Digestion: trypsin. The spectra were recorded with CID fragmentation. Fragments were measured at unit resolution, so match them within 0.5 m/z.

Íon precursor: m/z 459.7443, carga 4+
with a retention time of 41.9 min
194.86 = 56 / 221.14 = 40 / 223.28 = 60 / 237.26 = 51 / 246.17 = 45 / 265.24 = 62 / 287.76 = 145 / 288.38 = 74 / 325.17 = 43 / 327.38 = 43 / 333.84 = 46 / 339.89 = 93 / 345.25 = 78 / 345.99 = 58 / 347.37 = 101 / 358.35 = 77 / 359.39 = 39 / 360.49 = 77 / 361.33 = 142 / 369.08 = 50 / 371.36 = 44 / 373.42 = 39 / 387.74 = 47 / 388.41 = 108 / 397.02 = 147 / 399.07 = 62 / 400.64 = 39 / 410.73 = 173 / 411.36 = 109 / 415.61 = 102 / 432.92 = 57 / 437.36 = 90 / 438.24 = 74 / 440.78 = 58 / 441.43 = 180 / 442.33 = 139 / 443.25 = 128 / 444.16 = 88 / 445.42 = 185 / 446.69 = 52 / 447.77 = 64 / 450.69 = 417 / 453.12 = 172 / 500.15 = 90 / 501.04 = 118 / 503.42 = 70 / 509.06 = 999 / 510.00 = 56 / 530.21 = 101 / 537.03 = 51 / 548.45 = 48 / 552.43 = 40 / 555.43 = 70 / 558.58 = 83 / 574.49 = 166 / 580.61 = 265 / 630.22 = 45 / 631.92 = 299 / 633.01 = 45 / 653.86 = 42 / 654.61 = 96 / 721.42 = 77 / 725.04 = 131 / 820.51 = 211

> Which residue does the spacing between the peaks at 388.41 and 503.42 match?
Gap: 115.01 | Match: aspartate (D) | Residue mass: 115.03

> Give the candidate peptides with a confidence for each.
#1 PPLHEFVPTEDADIKK	almost certain

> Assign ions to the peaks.
b4++ 223.28
b5++ or y5++ 287.76
y9+++ 339.89
b6++ 361.33
y3-NH3 371.36
y3 388.41
b4 445.42
b8-H2O++ 450.69
b9-H2O++ 501.04
y4 503.42
y9++ 509.06
y10++ 558.58
y15+++ 580.61
b11++ or y11++ 631.92
b6 721.42
b13++ 725.04
b7 820.51

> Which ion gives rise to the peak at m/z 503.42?
The peak at m/z 503.42 is the ion y4, which here means the last 4 residues (DIKK), charge 1+.